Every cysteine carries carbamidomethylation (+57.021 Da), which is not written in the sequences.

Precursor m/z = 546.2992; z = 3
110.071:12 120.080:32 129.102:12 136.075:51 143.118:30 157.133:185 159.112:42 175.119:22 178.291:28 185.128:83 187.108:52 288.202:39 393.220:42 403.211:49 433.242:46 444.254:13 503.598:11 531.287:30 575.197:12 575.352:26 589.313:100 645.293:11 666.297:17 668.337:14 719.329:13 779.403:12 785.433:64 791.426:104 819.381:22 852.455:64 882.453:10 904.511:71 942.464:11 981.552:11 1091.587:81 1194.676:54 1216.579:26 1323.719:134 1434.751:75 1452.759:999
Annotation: y1 175.119 | y3 403.211 | y5 589.313 | y7 785.433 | y7^2+ 393.220 | y9 981.552 | y11 1194.676 | y12 1323.719 | y13 1452.759 | b2 185.128 | b8 852.455 | y13-H2O 1434.751 | a2 157.133 | int VS-CO 159.112 | int VS 187.108
Suggested sequence: AIEEGRPVPVSVPMR, confident
PTMs: none
Calculated monoisotopic mass: 1635.8767 Da
Error: -0.5 ppm
Share of listed intensity explained: 73%
From protein: RAS protein activator like-3 (Rasal3, Q8C2K5)
Organism: Mus musculus
Residues the ladder does not order: A1-I2, G5-R6, P7-V8, P9-V10, S11-V12, P13-M14

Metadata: The sample was sourced from Mus musculus. Sample conditions: material: CD4+ effector T cells; extract: Strep-Tactin affinity purification of PD-1 complexes. Proteins were digested with trypsin. Instrument for these spectra: Orbitrap Fusion Lumos. Charge deconvolution was applied to those fragments whose charge was readable.